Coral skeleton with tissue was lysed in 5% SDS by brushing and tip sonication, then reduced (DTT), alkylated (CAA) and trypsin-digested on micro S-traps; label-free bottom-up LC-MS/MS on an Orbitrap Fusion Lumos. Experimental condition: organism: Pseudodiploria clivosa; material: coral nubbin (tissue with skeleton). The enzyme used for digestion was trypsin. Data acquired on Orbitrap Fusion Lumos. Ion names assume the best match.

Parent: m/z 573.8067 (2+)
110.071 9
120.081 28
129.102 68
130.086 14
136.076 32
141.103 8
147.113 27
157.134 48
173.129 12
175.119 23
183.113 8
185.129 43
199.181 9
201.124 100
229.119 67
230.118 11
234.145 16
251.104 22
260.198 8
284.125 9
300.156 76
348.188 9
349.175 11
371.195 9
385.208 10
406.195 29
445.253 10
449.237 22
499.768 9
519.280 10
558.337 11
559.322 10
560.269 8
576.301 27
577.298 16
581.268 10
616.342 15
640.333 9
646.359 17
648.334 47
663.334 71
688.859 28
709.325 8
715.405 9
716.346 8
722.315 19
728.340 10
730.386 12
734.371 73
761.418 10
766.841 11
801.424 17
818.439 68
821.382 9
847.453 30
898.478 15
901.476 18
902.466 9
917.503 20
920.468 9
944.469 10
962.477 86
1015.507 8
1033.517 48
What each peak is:
147.113,y1
349.175,y3
406.195,y4
519.280,y5
576.301,y6
663.334,y7
734.371,y8
847.453,y9
962.477,y10
1033.517,y11
185.129,b2
300.156,b3
129.102,y1-H2O
130.086,y1-NH3
944.469,y10-H2O
1015.507,y11-H2O
157.134,a2
201.124,int. N[+0.9840]L-CO
229.119,int. N[+0.9840]L
371.195,int. AN[+0.9840]LA
Proposed peptides:
1. IAN[+0.9840]LASGLGSDK (99%)
Modified residues: deamidation on N3
Observed mass: 1145.599 Da
Residues the ladder does not order: S10-D11